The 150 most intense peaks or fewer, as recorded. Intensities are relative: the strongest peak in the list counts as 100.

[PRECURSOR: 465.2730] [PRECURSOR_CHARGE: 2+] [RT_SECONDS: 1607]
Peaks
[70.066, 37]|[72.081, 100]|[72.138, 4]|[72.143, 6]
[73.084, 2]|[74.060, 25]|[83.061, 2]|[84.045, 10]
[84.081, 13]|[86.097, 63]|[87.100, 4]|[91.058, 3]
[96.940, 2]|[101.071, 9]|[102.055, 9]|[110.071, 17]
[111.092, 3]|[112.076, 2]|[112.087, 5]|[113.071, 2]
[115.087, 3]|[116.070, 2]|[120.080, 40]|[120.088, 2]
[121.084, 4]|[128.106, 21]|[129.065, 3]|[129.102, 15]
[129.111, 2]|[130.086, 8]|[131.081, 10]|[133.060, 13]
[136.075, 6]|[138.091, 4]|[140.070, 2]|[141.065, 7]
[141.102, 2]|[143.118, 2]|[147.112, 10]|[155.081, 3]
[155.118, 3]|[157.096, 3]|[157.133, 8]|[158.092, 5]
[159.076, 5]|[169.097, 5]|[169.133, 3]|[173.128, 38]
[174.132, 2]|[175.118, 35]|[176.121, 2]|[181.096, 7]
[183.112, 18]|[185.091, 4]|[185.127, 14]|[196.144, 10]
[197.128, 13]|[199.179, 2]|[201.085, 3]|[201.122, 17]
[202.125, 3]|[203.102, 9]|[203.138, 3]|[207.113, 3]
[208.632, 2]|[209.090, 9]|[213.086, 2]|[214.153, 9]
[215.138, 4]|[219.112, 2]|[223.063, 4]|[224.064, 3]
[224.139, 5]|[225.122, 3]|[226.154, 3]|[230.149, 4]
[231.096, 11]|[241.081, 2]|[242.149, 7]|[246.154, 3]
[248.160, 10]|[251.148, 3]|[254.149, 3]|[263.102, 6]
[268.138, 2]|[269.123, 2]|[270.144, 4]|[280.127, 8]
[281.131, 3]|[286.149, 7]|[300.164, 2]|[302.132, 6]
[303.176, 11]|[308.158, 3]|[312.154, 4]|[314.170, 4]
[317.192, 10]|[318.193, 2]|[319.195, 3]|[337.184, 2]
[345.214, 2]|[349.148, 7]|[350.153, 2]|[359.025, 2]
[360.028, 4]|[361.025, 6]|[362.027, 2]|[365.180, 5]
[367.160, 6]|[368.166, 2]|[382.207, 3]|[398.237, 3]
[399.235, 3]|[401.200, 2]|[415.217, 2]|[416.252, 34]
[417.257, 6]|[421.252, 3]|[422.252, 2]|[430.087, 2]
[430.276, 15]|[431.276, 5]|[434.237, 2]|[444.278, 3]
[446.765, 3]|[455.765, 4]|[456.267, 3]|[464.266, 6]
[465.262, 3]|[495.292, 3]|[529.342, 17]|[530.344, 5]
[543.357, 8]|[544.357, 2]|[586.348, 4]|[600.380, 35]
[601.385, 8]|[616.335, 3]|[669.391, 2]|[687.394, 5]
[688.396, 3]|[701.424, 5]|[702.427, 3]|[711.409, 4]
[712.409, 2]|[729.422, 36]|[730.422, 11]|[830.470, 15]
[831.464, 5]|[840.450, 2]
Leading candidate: VTEALIQR - 0.99
Modified residues: none; Monoisotopic mass: 928.5342 Da; Mass error: -2.9 ppm; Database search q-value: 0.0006; Protein match: TnsA endonuclease (NITMOv2_0120, A0A0K2G6K3); Taxon: Nitrospira moscoviensis; Precursor neutral mass: 928.531 Da; Residues whose order the peaks leave open: none
Fragment annotation:
m/z 72.081: Imm-V
m/z 73.084: Imm-V isotope
m/z 74.060: Imm-T
m/z 84.045: Imm-E-H2O
m/z 86.097: Imm-L/I
m/z 87.100: Imm-L/I isotope
m/z 101.071: Imm-Q
m/z 102.055: Imm-E
m/z 112.087: Imm-R-NH3
m/z 158.092: y1-NH3+
m/z 173.128: a2+
m/z 174.132: a2+ isotope
m/z 175.118: y1+
m/z 176.121: y1+ isotope
m/z 183.112: b2-H2O+
m/z 201.122: b2+
m/z 202.125: b2+ isotope
m/z 286.149: y2-NH3+
m/z 302.132: int(TEA)
m/z 303.176: y2+
m/z 312.154: b3-H2O+
m/z 314.170: int(EAL)
m/z 399.235: y3-NH3+
m/z 401.200: b4+
m/z 415.217: int(TEAL)
m/z 529.342: y4+
m/z 530.344: y4+ isotope
m/z 600.380: y5+
m/z 601.385: y5+ isotope
m/z 711.409: y6-H2O+
m/z 712.409: y6-H2O+ isotope
m/z 729.422: y6+
m/z 730.422: y6+ isotope
m/z 830.470: y7+

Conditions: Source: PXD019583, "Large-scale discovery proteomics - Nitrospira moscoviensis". The sample comes from Nitrospira moscoviensis. Sample details: run type: fraction series; strain: M-1; genome: NZ_CP011801.1; material: cells; medium: NOB mineral salts medium with nitrite; setting: membrane bioreactor, steady state; extract: soluble protein fraction, high pH reversed-phase fractionated; fraction: high pH fraction 3. Protein digestion was performed with trypsin. Measured on Q Exactive.